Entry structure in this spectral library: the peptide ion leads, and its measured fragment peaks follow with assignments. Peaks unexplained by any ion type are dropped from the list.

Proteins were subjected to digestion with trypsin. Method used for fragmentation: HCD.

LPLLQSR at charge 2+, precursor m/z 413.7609
175.119 329 y1+
183.149 403 a2+
199.180 70 int. LL-CO
211.144 301 b2+
227.176 30 int. LL
242.151 67 int. LQ
324.229 42 b3+
357.219 659 y6++
390.211 203 y3+
503.294 813 y4+
616.379 999 y5+
713.431 477 y6+
P(correct): 0.98

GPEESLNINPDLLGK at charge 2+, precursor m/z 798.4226
147.112 65 y1+
155.081 415 b2+
173.128 30 int. SL-CO
186.124 166 y2-H2O+
187.107 42 y2-NH3+
199.107 47 int. PE-CO
201.124 56 int. SL
204.134 475 y2+
213.086 69 int. PD
227.102 214 int. PE
228.134 134 int. LN
241.081 34 int. EE-H2O
256.129 126 a3+
259.092 49 int. EE
266.113 65 b3-H2O+
284.124 445 b3+
317.218 360 y3+
326.171 137 int. PDL
327.130 44 int. NPD
338.136 42 int. PEE-H2O
356.145 225 int. PEE
385.172 46 a4+
413.167 213 b4+
430.304 211 y4+
439.252 69 int. PDLL
440.215 132 int. INPD
500.195 57 b5+
545.331 50 y5+
595.275 58 b6-H2O+
613.286 51 b6+
624.375 37 y6-H2O+
642.382 999 y6+
710.301 64 b7-NH3+
739.403 76 y7-NH3+
756.425 696 y7+
823.390 76 b8-NH3+
840.415 65 b8+
869.506 366 y8+
983.552 497 y9+
1096.639 386 y10+
1183.678 368 y11+
1312.711 166 y12+
P(correct): 0.90

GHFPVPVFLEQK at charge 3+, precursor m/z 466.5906
147.113 201 y1+
167.093 45 a2+
195.088 403 b2+
257.160 132 y2-H2O+
258.145 300 y2-NH3+
275.171 225 y2+
318.170 144 b6++
324.145 125 b3-H2O+
342.155 740 b3+
344.197 150 int. FPV
386.204 378 y3-H2O+
390.202 48 int. FLE
404.215 150 y3+
430.751 45 y7++
439.208 207 b4+
457.278 191 int. PVFL
510.284 128 a5+
517.296 268 y4+
538.277 999 b5+
664.366 733 y5+
734.408 54 b7+
763.426 209 y6+
860.491 177 y7+
P(correct): 0.99